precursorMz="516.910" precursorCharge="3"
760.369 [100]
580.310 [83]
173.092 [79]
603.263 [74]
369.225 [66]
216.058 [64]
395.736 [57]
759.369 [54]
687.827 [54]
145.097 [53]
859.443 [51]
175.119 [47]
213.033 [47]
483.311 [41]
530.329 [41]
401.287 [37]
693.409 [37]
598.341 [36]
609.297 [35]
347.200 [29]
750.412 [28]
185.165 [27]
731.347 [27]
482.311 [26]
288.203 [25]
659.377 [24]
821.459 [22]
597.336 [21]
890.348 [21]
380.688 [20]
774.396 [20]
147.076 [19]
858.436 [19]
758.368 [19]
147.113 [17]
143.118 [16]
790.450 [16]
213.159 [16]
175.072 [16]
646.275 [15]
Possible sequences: {"SSGREEEDEELLR": "99%"}
Elemental formula: C61H101N19O28
Calculated monoisotopic mass: 1547.7063 Da
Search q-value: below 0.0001
Neutral mass: 1547.708 Da
Labelled peaks: 147.076 = a2; 175.072 = b2; 175.119 = y1; 288.203 = y2; 401.287 = y3; 530.329 = y4; 646.275 = b6; 659.377 = y5; 687.827 = y11++; 731.347 = y12++; 774.396 = y6; 890.348 = b8

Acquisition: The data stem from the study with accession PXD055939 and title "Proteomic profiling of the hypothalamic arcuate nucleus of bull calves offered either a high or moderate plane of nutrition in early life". Material from Bos taurus was analysed. Enzymatic digestion was performed using trypsin. The peptide ions were fragmented by HCD; the mass spectrometer was Q Exactive HF.